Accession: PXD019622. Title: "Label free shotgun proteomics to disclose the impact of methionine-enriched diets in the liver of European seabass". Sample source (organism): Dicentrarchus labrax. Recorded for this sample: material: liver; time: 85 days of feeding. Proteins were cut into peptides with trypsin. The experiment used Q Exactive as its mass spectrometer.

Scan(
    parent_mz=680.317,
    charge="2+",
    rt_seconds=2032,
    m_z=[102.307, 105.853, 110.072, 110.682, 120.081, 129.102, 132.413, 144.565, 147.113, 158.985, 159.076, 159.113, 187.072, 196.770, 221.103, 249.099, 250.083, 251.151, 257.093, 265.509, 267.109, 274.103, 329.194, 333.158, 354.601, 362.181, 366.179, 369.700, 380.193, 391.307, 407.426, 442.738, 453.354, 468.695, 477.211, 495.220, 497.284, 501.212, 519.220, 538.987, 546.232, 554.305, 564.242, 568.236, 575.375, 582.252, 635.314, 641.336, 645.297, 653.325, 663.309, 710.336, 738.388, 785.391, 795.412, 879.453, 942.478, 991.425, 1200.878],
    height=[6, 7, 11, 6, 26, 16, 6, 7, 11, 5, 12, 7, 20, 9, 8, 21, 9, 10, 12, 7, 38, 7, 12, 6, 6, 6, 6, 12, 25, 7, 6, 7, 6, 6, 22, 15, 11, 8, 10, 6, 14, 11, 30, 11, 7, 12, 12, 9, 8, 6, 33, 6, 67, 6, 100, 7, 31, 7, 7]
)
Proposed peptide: GESGSFGPSGPAGPR, probability 99%
Molecular formula: C57H86N18O21 | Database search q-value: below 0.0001 | Measured neutral mass: 1358.619 Da | Residues whose order the peaks leave open: G1-E2, G4-S5, P11-A12, G13-R15
Explained peaks: [(329.19, "y3"), (497.28, "y5"), (554.31, "y6"), (641.34, "y7"), (738.39, "y8"), (369.70, "y8++"), (795.41, "y9"), (942.48, "y10"), (187.07, "b2"), (274.10, "b3"), (159.08, "a2"), (120.08, "imm F")]